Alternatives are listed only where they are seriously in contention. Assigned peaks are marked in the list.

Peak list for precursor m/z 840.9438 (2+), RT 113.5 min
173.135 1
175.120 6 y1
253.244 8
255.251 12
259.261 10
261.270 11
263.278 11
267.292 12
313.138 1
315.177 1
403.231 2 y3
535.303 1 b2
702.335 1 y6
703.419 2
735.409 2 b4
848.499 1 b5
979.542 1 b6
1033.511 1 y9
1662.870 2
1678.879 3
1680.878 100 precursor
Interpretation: [TMTpro]-TEISLMPSDIDR [90%]
Chemical formula: C65[13C]7H122N16[15N]2O25S
Monoisotopic mass: 1679.8725 Da
Error: +0.3 ppm
Share of listed intensity explained: 61%
Organism: Cricetulus griseus
Precursor neutral mass: 1679.873 Da
Residues the ladder does not order: T1-E2, P7-D9, I10-D11

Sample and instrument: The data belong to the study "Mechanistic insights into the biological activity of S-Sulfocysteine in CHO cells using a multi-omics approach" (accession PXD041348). The sample was sourced from Cricetulus griseus. Recorded for this sample: run type: fraction series; strain: CHO-K1 GS; material: cells; extract: tryptic peptides, high pH reversed-phase fraction; fraction: fraction 2. Proteins were proteolysed with trypsin. The instrument used was timsTOF Pro.